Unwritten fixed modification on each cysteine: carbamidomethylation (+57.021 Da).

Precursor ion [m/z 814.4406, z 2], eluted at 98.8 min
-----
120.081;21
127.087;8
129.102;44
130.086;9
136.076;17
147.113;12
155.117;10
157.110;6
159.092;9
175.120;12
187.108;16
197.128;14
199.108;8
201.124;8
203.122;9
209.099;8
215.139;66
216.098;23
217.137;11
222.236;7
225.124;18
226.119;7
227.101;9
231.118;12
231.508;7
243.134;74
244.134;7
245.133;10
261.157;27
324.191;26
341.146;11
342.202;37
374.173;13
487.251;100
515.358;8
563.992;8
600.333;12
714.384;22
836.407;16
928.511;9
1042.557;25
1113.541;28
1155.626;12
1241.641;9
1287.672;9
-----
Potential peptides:
1) ELVMLNTINLPENK | almost certain
Monoisotopic mass: 1626.8651 Da | Error: +1.0 ppm | Share of listed intensity explained: 71% | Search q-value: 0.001 | Neutral mass: 1626.867 Da | Order not shown by the fragments: E1-L2, T7-I8, P11-E12
Peak annotations:
129.102  y1-H2O
130.086  y1-NH3
147.113  y1
199.108  int. PE-CO
203.122  int. VM-CO
215.139  a2
216.098  int. NT
217.137  int. ML-CO
225.124  b2-H2O
227.101  int. PE
231.118  int. VM
243.134  b2
244.134  y2-NH3
245.133  int. ML
261.157  y2
324.191  b3-H2O
341.146  int. PEN
342.202  b3
487.251  y4
600.333  y5
714.384  y6
928.511  y8
1042.557  y9
1155.626  y10

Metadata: Sample conditions: organism: Clostridium kluyveri-dominated enrichment culture; material: cell pellet; medium: mineral medium. The enzyme used for digestion was trypsin. Note that the data were acquired on Q Exactive with HCD fragmentation.